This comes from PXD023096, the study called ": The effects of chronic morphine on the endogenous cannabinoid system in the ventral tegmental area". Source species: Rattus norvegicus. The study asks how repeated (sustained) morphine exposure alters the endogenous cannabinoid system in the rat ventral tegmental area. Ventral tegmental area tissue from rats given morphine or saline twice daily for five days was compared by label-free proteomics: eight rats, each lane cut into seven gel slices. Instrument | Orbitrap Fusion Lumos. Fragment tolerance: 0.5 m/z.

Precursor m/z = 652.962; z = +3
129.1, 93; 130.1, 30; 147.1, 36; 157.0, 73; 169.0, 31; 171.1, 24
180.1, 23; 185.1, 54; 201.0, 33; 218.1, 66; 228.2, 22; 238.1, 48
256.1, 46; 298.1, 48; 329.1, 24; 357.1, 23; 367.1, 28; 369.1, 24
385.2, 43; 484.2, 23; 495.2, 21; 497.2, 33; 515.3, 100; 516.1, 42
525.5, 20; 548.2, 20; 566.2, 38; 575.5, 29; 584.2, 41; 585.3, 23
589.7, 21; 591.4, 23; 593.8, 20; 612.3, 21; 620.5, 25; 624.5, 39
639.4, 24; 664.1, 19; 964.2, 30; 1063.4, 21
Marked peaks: 147.1: y(1) +K, 218.1: y(2) +A, 515.3: y(5) +PAE, 185.1: b(2) +SP, 256.1: b(3) +A, 385.2: b(4) +E, 484.2: b(5) +V, 612.3: b(6) +K, 129.1: y(1)-18, 329.1: y(3)-18, 584.2: y(6)-98, 1063.4: y(10)-18, 238.1: b(3)-18, 367.1: b(4)-18, 548.2: b(16)-98^3+, 157.0: a(2), 228.2: a(3), 357.1: a(4) or y(7)-98^2+, 589.7: y(11)^2+ or b(12)-98^2+, 620.5: parent-98^3+, 516.1: y(5) iso1
Proposed peptides:
- SPAEVKS(ph)PAEAKS(ph)PAEAK: 99%
Modified residues: phosphorylation on S7 and phosphorylation on S13
Matched intensity: 62%
From protein: Neurofilament heavy polypeptide (Nefh, P16884)
Taxon: Rattus norvegicus
Observed mass: 1955.864 Da
Residues whose order the peaks leave open: S1-P2, S7-S13, P14-E16